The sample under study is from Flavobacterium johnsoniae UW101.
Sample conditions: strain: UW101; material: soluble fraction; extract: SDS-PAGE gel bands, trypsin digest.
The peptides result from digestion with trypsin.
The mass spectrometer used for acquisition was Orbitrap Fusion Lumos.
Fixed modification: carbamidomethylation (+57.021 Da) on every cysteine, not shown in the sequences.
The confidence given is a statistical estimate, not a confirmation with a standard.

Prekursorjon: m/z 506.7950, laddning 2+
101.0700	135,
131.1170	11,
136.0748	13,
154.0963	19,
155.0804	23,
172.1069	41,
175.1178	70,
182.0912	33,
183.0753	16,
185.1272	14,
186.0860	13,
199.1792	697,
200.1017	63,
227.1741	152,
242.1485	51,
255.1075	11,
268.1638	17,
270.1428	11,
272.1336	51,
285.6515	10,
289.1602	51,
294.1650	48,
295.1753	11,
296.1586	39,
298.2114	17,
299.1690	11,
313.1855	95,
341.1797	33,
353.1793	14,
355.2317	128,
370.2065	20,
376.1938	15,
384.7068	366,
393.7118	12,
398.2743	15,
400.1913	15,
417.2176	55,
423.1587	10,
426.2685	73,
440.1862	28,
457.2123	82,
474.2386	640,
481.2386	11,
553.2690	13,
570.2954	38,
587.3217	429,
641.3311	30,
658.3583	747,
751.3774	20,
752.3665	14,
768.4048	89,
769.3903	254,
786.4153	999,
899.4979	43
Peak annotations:
y1 +R 175.1178
y2 +N 289.1602
y3 +Q 417.2176
y4 +G 474.2386
y5 +L 587.3217
y5^2 294.1650
y6 +A 658.3583
y7 +Q 786.4153
y7^2 393.7118
y8 +I 899.4979
b2 +LI 227.1741
b3 +Q 355.2317
b4 +A 426.2685
y2-NH3 272.1336
y3-NH3 400.1913
y4-NH3 457.2123
y5-NH3 570.2954
y5-NH3^2 285.6515
y6-NH3 641.3311
y7-NH3 769.3903
a2 199.1792
a4 398.2743
internal QA-CO 172.1069
internal AL 185.1272
internal GQ 186.0860
internal QA 200.1017
internal IQ 242.1485
internal LGQ 299.1690
internal IQA 313.1855
internal QALG 370.2065
immonium Q 101.0700
Sequence: LIQALGQNR (99%)
PTMs: none
Monoisotopic mass: 1011.5825 Da
Precursor mass error: -7.0 ppm
Matched intensity: 86%
Backbone bonds with an ion: 8 of 8
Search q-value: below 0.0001
Measured neutral mass: 1011.575 Da
Residues whose order the peaks leave open: none